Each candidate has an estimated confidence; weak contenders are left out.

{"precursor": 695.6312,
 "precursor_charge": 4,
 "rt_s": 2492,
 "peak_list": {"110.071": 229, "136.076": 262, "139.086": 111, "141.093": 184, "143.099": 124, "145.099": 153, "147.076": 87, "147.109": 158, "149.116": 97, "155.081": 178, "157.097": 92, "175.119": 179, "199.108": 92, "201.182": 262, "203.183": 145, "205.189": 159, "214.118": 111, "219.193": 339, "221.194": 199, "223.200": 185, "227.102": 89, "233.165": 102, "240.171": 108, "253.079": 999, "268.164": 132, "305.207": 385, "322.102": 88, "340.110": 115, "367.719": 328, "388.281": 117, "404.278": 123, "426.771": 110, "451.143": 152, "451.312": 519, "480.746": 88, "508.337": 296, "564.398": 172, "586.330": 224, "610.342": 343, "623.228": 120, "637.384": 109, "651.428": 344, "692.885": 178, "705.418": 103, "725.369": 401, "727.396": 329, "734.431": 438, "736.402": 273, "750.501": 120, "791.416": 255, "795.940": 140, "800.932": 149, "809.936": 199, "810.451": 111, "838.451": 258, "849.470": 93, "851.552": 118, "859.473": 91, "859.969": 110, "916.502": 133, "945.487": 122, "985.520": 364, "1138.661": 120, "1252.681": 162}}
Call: (+304.21)-K(+304.21)DFGDVNSFVNVDPEGK(+304.21)
Assignment confidence: 99%
Modifications: an iTRAQ 8-plex tag on the N-terminus, an iTRAQ 8-plex tag on K1 and an iTRAQ 8-plex tag on K17
Theoretical neutral mass: 2778.4956 Da
Error: +0.0 ppm
Matched intensity: 28%
Backbone bonds with an ion: 12 of 16
Peaks accounted for:
367.719	y4++
426.771	b2++
451.312	y1
508.337	y2
586.330	b5++
637.384	y3
692.885	b7++
727.396	b8-H2O++
734.431	y4
736.402	b8++
800.932	b9-H2O++
809.936	b9++
849.470	y5
859.473	b10++
859.969	b10++ 13C
916.502	b11++

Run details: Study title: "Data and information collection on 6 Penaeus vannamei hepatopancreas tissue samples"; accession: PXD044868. Material from Penaeus vannamei was analysed. Sample details: material: hepatopancreas; treatment: white spot syndrome virus infection; time: 12 h post infection. Protein digestion was performed with trypsin. MS instrument: Q Exactive HF.